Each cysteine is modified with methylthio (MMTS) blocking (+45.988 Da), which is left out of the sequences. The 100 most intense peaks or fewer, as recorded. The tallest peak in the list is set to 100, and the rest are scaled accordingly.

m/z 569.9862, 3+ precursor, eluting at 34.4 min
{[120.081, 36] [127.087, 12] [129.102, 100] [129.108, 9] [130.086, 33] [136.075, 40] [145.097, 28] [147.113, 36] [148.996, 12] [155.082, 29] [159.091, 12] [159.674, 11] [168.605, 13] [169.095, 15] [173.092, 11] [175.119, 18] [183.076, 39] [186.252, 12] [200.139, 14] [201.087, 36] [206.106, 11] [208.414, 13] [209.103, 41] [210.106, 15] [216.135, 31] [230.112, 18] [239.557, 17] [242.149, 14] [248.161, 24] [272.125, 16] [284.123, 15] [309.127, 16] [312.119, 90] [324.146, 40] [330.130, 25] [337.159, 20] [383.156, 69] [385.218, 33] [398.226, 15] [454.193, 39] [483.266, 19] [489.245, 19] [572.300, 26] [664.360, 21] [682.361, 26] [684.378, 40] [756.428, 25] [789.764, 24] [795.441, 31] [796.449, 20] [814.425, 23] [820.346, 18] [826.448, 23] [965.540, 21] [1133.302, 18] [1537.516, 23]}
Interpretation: SKVEEAVAVLQAHQAK (probable, 90%)
Molecular formula: C74H126N22O24; Intensity explained: 25%; Bond coverage: 7 of 15; Neutral mass: 1706.937 Da; Order taken from the database: S1-K2, V3-V7, Q11-A12, H13-A15
Peak annotations: 147.113 = y1; 483.266 = y4; 682.361 = y6; 795.441 = y7; 398.226 = y7++; 965.540 = y9; 216.135 = b2; 814.425 = b8; 129.102 = y1-H2O; 130.086 = y1-NH3; 200.139 = y2-H2O; 796.449 = y7 iso1

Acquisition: Sample species: Diaphorina citri. Peptides were generated by digestion with trypsin. Recorded on Q Exactive.